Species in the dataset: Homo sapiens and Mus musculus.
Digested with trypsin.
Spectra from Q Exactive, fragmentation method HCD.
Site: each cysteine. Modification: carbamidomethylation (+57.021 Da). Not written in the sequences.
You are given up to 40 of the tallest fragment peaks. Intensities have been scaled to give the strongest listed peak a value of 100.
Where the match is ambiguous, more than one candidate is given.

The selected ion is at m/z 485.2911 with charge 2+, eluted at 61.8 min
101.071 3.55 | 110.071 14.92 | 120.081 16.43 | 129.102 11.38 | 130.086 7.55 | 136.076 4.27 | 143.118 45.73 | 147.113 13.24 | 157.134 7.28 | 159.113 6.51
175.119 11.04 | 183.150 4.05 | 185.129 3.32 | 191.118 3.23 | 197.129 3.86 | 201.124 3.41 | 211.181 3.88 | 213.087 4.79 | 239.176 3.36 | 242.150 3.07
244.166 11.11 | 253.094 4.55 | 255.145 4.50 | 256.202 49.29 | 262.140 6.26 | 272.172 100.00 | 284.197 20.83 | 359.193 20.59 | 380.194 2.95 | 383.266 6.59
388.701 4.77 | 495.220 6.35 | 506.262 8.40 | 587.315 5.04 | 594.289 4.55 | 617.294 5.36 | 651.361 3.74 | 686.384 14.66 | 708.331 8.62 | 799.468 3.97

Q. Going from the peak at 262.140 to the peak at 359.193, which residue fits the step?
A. It works out to 97.053, which fits proline (P) (residue mass 97.053).

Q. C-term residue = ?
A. That is lysine (K).

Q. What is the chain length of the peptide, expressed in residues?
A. Residue count: 9.

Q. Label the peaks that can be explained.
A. 147.11 [y1], 262.14 [y2], 359.19 [y3], 686.38 [y6], 799.47 [y7], 284.20 [b3], 129.10 [y1-H2O], 130.09 [y1-NH3], 143.12 [a2], 256.20 [a3], 101.07 [Q immonium]

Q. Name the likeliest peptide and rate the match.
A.
1. AVLAQKPDK | 0.98
Likely interfering peptide: LEHDVNIQFPDK/3 at m/z 485.58, with 380.19 [b3], 495.22 [b4], 506.26 [y4], 594.29 [b5], 708.33 [b6]